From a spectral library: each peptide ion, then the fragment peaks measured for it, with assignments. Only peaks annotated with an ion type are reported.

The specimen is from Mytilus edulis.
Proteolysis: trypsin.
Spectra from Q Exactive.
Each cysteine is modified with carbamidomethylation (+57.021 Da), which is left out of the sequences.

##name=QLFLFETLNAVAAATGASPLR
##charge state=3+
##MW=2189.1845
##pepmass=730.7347
Ion m/z	norm. int.	label
158.092	38	y1-17
171.112	40	int(AV)
175.119	203	y1
183.148	77	int(PL-28)
186.087	31	int(NA)
187.143	30	int(TL-28)
197.128	114	int(TL-18)
211.143	30	int(PL)
214.154	162	a2
215.138	31	int(TL)
224.139	37	b2-18
225.123	30	b2-17
228.133	103	y4-17^2+
233.164	31	int(LF-28)
242.149	198	b2
261.159	61	int(LF)
277.117	72	int(FE)
285.155	67	int(NAV)
288.202	63	y2
299.170	30	int(LNA)
329.179	79	int(TLN)
360.154	63	int(FET-18)
368.229	211	y3-17
371.208	37	b3-18
372.189	175	b3-17
378.166	29	int(FET)
385.254	166	y3
389.217	185	b3
400.218	30	int(TLNA)
472.289	177	y4
484.290	62	b4-18
485.274	151	b4-17
502.300	79	b4
543.323	181	y5
583.319	30	y6-17
600.345	790	y6
632.343	86	b5-17
683.373	32	y7-18
701.387	669	y7
754.413	86	y8-18
760.402	56	b6-18
772.429	611	y8
778.412	108	b6
825.450	123	y9-18
843.466	682	y9
861.449	145	b7-18
879.460	171	b7
896.494	235	y10-18
914.503	999	y10
974.530	95	b8-18
992.531	70	b8
995.559	60	y11-18
1013.563	224	y11
1084.605	60	y12
1088.581	95	b9-18
1089.570	74	b9-17
1106.574	82	b9
1159.620	137	b10-18
1160.604	198	b10-17
1177.633	167	b10
1198.655	95	y13
Match confidence: very strong

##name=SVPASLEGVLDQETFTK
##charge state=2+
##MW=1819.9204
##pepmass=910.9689
Ion m/z	norm. int.	label
129.102	75	y1-18
130.086	28	y1-17
147.112	84	y1
159.076	20	int(AS)
159.112	203	a2
169.097	378	b2-18
173.128	91	int(SL-28)
187.107	59	b2
197.128	30	int(VP)
201.123	96	int(SL)
215.139	21	int(LE-28)
221.128	24	int(TF-28)
229.118	23	int(LD)
238.118	286	int(PAS-18)
243.132	29	int(LE)
244.092	33	int(DQ)
248.160	169	y2
249.122	34	int(TF)
256.129	542	int(PAS)
300.153	23	int(LEG)
369.213	126	int(PASL)
373.135	29	int(DQE)
387.187	35	int(SLEG)
395.228	138	y3
486.216	20	int(LDQE)
496.277	238	y4
498.254	247	int(PASLE)
555.279	112	int(PASLEG)
607.306	22	y5-18
625.315	127	y5
666.341	34	b7-18
735.358	21	y6-18
736.352	108	y6-17
741.381	19	b8
753.377	281	y6
808.915	114	y15-18^2+
817.915	271	y15^2+
868.405	395	y7
963.476	62	y8-18
981.486	668	y8
1080.553	129	y9
1119.559	85	y10-18
1137.575	999	y10
1248.605	185	y11-18
1266.619	648	y11
1379.709	234	y12
1448.727	30	y13-18
1449.738	52	y13-18 isotope
1466.732	433	y13
1537.776	182	y14
1634.820	175	y15
Match confidence: very strong

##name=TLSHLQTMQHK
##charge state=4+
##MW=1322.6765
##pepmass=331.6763
Ion m/z	norm. int.	label
101.071	224	imm. Q
104.053	182	imm. M
110.071	999	imm. H
129.102	447	y1-18
130.086	194	y1-17
147.112	217	y1
187.144	512	a2
197.128	36	b2-18
215.141	33	b2
220.119	59	b4^2+
266.160	145	y2-18
284.171	224	y2
320.171	86	int(LSH-18)
338.181	346	int(LSH)
378.178	69	y6-17^2+
394.219	134	y3-18
395.202	170	y3-17
397.165	43	int(MQH)
411.233	37	a4
412.231	86	y3
421.219	32	b4-18
439.233	38	b4
451.266	32	int(LSHL)
466.240	82	int(SHLQ)
511.764	60	y8^2+
543.271	115	y4
555.285	108	y9^2+
644.317	113	y5
754.365	34	y6-18
755.353	72	y6-17
772.373	33	y6
868.434	32	y7-17
885.456	90	y7
Match confidence: very strong

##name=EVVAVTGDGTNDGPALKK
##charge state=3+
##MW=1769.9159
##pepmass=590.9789
Ion m/z	norm. int.	label
129.102	331	y1-18
130.086	66	y1-17
131.081	27	int(TG-28)
143.117	300	int(VA-28)
147.112	149	y1
159.076	116	int(TG)
171.112	305	int(VA)
201.123	999	a2
211.107	116	b2-18
226.118	54	int(GPA)
229.117	356	b2
230.076	28	int(ND)
242.185	66	int(LK)
256.091	71	int(TGD-18)
270.180	69	y5-17^2+
272.160	64	int(AVT)
274.101	141	int(TGD)
275.207	226	y2
282.180	157	int(PAL)
310.175	498	b3-18
328.184	89	b3
331.123	31	int(TND)
339.201	55	int(GPAL)
381.211	200	b4-18
388.143	31	int(DGTN)
388.291	88	y3
399.220	95	b4
500.769	102	y10^2+
556.380	131	y5
558.286	84	y11^2+
577.790	52	y12-18^2+
586.796	189	y12^2+
613.401	599	y6
628.317	79	y13-18^2+
628.817	100	y13-18^2+ isotope
637.321	349	y13^2+
678.346	25	y14-17^2+
686.854	74	y14^2+
687.354	75	y14^2+ isotope
713.374	26	y15-18^2+
722.378	99	y15^2+
728.429	134	y7
771.912	26	y16^2+
825.438	69	y8-17
842.471	238	y8
943.513	91	y9
1000.541	329	y10
1098.547	29	y11-17
1115.566	121	y11
1154.584	29	y12-18
1172.587	350	y12
1255.622	59	y13-18
1273.632	300	y13
Match confidence: very strong